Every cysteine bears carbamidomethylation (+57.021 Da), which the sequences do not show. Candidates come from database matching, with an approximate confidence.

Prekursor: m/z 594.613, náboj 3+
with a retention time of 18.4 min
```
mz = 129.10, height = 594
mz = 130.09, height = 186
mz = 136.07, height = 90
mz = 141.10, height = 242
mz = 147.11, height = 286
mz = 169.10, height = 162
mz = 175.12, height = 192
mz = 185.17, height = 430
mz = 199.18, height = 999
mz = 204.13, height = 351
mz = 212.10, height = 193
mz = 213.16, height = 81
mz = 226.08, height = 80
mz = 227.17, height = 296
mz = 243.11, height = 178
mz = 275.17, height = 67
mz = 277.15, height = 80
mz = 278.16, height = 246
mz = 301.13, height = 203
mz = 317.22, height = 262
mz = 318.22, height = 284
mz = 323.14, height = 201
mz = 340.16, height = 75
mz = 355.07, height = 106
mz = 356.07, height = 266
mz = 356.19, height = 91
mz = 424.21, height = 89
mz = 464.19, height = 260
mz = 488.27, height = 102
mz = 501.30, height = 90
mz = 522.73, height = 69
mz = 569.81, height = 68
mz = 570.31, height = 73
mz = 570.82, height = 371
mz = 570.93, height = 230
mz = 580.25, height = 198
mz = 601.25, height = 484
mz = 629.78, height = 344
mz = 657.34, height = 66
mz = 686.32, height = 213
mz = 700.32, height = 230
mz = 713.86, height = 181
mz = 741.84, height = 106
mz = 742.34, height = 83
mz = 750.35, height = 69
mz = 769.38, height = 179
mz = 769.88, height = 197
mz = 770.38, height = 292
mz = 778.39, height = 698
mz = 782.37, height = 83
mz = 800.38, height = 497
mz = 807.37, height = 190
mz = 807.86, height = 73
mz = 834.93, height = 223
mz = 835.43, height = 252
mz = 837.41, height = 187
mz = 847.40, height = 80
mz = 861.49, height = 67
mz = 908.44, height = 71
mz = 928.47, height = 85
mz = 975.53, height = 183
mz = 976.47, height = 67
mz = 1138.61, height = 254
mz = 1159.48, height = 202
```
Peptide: APNQLVDDQTVHCER
Conf.: very high, 99%
Modified residues: only the fixed ones; Elemental formula: C72H116N24O27S; Explained intensity: 26%; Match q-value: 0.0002; Protein's organism: Nezara viridula; Neutral mass: 1780.817 Da; Residues the ladder does not order: D8-T10, C13-E14
Identified fragments:
y1 +R	175.12
y3 +CE	464.19
y4 +H	601.25
y4++	301.13
y5 +V	700.32
y8++ +DQT	522.73
y9 +D	1159.48
y9++	580.25
y10++ +V	629.78
y11++ +L	686.32
y12++ +Q	750.35
y13++ +N	807.37
y14+++ +P	570.93
b2 +AP	169.10
y12-NH3++	741.84
a2	141.10
PNQ internal	340.16
NQL internal	356.19

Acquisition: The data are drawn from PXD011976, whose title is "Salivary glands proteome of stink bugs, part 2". Derived from Nezara viridula. Sample details: material: salivary glands; sex and stage: mature female; extract: soluble protein extract, trypsin digest. The peptides come from proteins digested with trypsin. Acquisition instrument: Q Exactive Plus.